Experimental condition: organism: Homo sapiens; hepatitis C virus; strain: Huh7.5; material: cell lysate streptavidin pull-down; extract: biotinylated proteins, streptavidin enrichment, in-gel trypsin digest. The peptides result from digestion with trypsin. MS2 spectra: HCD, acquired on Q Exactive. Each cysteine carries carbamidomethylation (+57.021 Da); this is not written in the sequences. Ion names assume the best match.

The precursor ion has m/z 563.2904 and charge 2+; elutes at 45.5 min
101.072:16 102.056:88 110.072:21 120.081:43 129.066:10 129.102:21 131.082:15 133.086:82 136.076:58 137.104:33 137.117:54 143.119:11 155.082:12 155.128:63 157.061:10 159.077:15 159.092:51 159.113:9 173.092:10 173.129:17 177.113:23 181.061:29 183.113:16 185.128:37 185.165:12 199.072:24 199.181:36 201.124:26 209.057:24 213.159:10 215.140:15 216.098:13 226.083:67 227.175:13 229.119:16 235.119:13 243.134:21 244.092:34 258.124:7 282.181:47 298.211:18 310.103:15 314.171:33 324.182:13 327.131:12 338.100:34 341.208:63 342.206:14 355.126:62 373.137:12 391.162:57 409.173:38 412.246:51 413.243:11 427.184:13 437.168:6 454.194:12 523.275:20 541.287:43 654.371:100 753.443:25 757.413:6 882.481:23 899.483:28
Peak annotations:
155.128	y1 +K[+8.0142]
341.208	y2 +W
412.246	y3 +A
541.287	y4 +E
654.371	y5 +L
753.443	y6 +V
882.481	y7 +E
244.092	b2 +EN
373.137	b3 +E
137.117	y1-H2O
324.182	y2-NH3
523.275	y4-H2O
226.083	b2-H2O
355.126	b3-H2O
454.194	b4-H2O
102.056	a1
216.098	a2
185.165	VL-CO internal
201.124	EV-CO internal
213.159	VL internal
215.140	LE-CO internal
229.119	EV internal
243.134	LE internal
258.124	AW internal
314.171	LEA internal
342.206	EVL internal
413.243	VLEA internal
159.092	immonium W
Matches:
* ENEVLEAWK[+8.0142], secure, 99%
Intensity explained: 52%; Protein: Spectrin beta chain, non-erythrocytic 1 (SPTBN1, Q01082); Observed mass: 1124.566 Da; Residues whose order the peaks leave open: E1-N2